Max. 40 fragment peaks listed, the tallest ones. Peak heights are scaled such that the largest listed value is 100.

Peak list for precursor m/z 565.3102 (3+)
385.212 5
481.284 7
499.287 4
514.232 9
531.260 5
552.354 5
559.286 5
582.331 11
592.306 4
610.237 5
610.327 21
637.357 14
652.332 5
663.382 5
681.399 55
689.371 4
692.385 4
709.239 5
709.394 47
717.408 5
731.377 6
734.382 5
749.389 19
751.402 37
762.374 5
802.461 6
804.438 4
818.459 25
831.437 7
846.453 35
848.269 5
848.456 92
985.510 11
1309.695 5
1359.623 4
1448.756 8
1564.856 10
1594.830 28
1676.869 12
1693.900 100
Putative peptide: EVRPQVHPNYRVTV [0.99]
PTMs: none | Formula: C75H120N24O21 | Calculated mass: 1692.9060 Da | Precursor error: +1.6 ppm | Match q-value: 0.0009 | Protein: V-type proton ATPase subunit G 2 (Atp6v1g2, Q9WTT4) | Precursor neutral mass: 1692.909 Da
Fragment assignments: 637.357 is y5; 751.402 is y6; 848.456 is y7; 985.510 is y8; 1309.695 is y11; 1564.856 is y13; 385.212 is b3; 610.327 is b5; 709.394 is b6; 846.453 is b7; 734.382 is y6-17; 831.437 is y7-17; 1448.756 is y12-17; 592.306 is b5-18; 582.331 is a5; 681.399 is a6; 818.459 is a7; 1693.900 is prec; 481.284 is internal VRPQ; 531.260 is internal PNYR; 731.377 is internal PNYRVT

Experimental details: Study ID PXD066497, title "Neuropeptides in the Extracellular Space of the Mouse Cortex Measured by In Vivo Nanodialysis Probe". Organism: Mus musculus. No protease digestion was performed before the peptides were measured. Source instrument: timsTOF Pro.